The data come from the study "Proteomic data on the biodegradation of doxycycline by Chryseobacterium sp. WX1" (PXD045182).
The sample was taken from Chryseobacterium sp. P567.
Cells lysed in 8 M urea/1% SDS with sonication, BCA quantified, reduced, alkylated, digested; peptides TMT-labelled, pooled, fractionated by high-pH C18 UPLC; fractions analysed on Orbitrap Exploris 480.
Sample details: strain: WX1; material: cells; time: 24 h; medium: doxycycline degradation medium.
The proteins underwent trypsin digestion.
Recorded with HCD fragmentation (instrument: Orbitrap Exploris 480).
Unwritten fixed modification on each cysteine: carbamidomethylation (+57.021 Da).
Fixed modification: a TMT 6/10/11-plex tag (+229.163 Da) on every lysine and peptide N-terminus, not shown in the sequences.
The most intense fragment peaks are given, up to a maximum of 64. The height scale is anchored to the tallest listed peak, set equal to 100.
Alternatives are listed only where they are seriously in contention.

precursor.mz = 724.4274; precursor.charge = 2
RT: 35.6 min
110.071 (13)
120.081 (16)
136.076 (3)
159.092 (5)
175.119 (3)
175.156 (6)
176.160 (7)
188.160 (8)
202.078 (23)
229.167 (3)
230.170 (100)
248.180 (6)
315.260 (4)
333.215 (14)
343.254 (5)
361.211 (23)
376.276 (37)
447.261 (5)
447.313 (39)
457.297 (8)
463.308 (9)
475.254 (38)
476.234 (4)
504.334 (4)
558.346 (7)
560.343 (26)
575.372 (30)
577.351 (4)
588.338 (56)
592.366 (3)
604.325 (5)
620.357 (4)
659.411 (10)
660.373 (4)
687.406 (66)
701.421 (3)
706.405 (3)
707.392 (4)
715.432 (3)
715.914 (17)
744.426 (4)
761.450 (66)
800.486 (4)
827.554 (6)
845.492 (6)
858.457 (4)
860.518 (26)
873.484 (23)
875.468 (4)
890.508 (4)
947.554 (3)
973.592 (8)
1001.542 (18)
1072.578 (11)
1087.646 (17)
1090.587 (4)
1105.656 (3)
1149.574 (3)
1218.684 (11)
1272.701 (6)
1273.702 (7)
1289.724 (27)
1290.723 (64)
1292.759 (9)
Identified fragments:
mz,ion
159.09,immonium W
230.17,intact tag
333.22,a1
361.21,b1
376.28,y1
447.26,a2
447.31,y2
475.25,b2
558.35,y3-17
560.34,a3
575.37,y3
588.34,b3
659.41,a4
687.41,b4
715.91,precursor-17^2
744.43,y4-17
761.45,y4
845.49,a5
860.52,y5
873.48,b5
1001.54,b6
1072.58,b7
1087.65,y7
Putative peptide: MNLVWQAK (secure)
Mods: only the fixed ones
Elemental formula: C61[13C]8H112N14[15N]2O15S
Error: -1.4 ppm
Explained intensity: 67%
Backbone bonds with an ion: 7 of 7
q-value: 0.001
Residues whose order the peaks leave open: none